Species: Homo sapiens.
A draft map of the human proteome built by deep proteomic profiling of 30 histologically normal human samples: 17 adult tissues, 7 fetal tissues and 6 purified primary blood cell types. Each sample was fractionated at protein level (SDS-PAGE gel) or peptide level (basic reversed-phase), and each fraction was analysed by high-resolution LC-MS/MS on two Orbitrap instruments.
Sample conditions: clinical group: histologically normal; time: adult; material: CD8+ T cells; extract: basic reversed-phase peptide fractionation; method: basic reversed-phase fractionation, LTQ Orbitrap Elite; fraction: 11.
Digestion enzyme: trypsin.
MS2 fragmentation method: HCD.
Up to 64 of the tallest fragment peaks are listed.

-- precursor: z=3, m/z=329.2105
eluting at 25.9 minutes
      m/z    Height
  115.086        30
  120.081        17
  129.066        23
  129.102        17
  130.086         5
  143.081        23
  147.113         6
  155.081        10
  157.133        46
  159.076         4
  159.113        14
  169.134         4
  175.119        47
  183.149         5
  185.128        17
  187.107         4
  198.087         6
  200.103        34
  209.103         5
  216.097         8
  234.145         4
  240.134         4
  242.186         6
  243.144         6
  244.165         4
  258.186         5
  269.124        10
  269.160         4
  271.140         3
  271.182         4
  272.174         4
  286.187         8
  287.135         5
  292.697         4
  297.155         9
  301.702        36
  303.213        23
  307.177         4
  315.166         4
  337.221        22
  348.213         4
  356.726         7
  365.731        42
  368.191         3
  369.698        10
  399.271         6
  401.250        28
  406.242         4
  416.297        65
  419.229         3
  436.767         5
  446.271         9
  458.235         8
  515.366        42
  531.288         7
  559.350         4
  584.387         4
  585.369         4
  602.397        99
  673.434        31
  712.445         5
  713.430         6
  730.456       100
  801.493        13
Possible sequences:
1) LAAGASVLKR (0.99)
Mods: none | Elemental formula: C43H80N14O12 | Theoretical neutral mass: 984.6080 Da | Error: +1.7 ppm | Matched intensity: 83% | Neutral mass: 984.610 Da | Order not shown by the fragments: none
Peak identities: 175.119 is y1 +R; 303.213 is y2 +K; 416.297 is y3 +L; 515.366 is y4 +V; 258.186 is y4(2+); 602.397 is y5 +S; 301.702 is y5(2+); 673.434 is y6 +A; 337.221 is y6(2+); 730.456 is y7 +G; 365.731 is y7(2+); 801.493 is y8 +A; 401.250 is y8(2+); 436.767 is y9(2+) +A; 185.128 is b2 +LA; 286.187 is y2-17; 399.271 is y3-17; 584.387 is y5-18; 585.369 is y5-17; 292.697 is y5-18(2+); 712.445 is y7-18; 713.430 is y7-17; 356.726 is y7-18(2+); 157.133 is a2; 115.086 is internal-AA-28; 129.066 is internal-AG; 143.081 is internal-AA; 159.076 is internal-AS; 159.113 is internal-SV-28; 187.107 is internal-SV; 198.087 is internal-GAS-18; 200.103 is internal-AAG; 216.097 is internal-GAS; 242.186 is internal-LK; 271.140 is internal-AAGA; 287.135 is internal-AGAS; 315.166 is internal-GASV